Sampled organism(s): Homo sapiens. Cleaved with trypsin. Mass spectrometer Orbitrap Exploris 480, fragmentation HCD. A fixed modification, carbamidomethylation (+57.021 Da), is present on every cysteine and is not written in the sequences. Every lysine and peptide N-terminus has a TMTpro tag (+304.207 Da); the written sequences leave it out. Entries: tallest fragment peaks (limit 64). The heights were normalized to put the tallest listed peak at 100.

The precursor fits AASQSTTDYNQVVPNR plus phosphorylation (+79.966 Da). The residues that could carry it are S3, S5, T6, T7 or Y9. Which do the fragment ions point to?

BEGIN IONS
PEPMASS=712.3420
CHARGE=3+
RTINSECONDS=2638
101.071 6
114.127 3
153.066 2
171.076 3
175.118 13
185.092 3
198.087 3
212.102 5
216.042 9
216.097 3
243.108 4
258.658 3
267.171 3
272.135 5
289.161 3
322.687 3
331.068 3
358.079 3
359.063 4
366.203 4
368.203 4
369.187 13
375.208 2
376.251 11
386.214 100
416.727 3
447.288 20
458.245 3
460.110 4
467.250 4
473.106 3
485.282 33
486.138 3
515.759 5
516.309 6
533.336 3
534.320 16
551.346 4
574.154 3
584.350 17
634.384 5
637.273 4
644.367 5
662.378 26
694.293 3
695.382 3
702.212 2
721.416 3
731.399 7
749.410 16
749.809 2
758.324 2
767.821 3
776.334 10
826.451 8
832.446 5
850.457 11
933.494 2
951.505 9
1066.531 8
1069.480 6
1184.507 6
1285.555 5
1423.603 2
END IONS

Position of the modification: Y9. Written out: AASQSTTDY[Phospho]NQVVPNR. Looking at b7 at 951.505, b8 at 1066.531 and y9 at 1184.507, the match is with Y9, not with T7. A modification at Y9 accounts for b6 at 850.457, b7 at 951.505 and b8 at 1066.531, whereas one at T6 does not. b5 at 749.410, b6 at 850.457 and b7 at 951.505 can be explained by Y9 but not by S5.

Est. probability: 0.99
Assignments: Imm-Q 101.071, y1 175.118, SQ-18 internal 198.087, PN internal 212.102, Imm-Y(ph) 216.042, SQ internal 216.097, NQ internal 243.108, y2-17 272.135, y2 289.161, DY[Phospho]-28 internal 331.068, Y[Phospho]N internal 358.079, DY[Phospho] internal 359.063, y3-18 368.203, y3-17 369.187, b1 376.251, y3 386.214, b2 447.288, TDY[Phospho] internal 460.110, DY[Phospho]N internal 473.106, y4 485.282, Y[Phospho]NQ internal 486.138, b3-18 516.309, b3 534.320, TDY[Phospho]N internal 574.154, y5 584.350, a4 634.384, b4-18 644.367, b4 662.378, y6-17 695.382, a5 721.416, b5-18 731.399, b5 749.410, y7 826.451, b6-18 832.446, b6 850.457, b7-18 933.494, b7 951.505, b8 1066.531, y8 1069.480, y9 1184.507, y10 1285.555, b10 1423.603